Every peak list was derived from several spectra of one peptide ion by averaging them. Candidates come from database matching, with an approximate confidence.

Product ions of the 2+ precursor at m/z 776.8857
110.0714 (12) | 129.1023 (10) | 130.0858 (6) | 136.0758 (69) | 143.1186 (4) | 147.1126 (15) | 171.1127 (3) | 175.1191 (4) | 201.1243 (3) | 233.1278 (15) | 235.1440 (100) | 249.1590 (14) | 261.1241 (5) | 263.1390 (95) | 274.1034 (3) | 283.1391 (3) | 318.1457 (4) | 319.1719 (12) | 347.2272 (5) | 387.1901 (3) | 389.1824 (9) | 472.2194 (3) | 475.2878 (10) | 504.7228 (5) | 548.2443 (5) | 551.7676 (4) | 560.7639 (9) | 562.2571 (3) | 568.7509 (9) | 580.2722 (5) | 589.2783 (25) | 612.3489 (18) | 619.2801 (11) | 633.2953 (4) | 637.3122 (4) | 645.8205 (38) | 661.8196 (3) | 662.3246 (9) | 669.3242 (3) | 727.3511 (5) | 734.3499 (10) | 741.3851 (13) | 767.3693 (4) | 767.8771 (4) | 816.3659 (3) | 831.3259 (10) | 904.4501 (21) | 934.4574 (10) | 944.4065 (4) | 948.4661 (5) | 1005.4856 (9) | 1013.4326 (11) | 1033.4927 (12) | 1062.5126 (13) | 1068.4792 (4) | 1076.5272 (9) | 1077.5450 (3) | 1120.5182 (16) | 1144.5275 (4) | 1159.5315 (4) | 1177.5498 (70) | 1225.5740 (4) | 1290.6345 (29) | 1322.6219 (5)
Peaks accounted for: y1 at 147.11; y3 at 347.23; y4 at 475.29; y5 at 612.35; y6 at 741.39; y7 at 904.45; y8 at 1033.49; y9 at 1120.52; y9^2+ at 560.76; y10 at 1177.55; y10^2+ at 589.28; y11 at 1290.63; y11^2+ at 645.82; y12^2+ at 727.35; b2 at 263.14; y1-18 at 129.10; y1-17 at 130.09; y9-18^2+ at 551.77; y10-18 at 1159.53; y10-18^2+ at 580.27; y11-17^2+ at 637.31; a2 at 235.14; precursor-18^2+ at 767.88; int IG-28 at 143.12; int IG at 171.11; int SI at 201.12; int GSE at 274.10; int IGSE at 387.19; imm. H at 110.07; imm. Y at 136.08
Plausible peptides:
1. VYIGSEYEHQSIK [0.99]
Modified residues: none | Backbone bonds with an ion: 11 of 12 | From protein: 3-hydroxy-5-phosphonooxypentane-2,4-dione thiolase (lsrF, P76143) | Residues: 142-154 | Protein's organism: Escherichia coli | Order taken from the database: S11-I12

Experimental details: The sample is from Escherichia coli. Fragmented using HCD.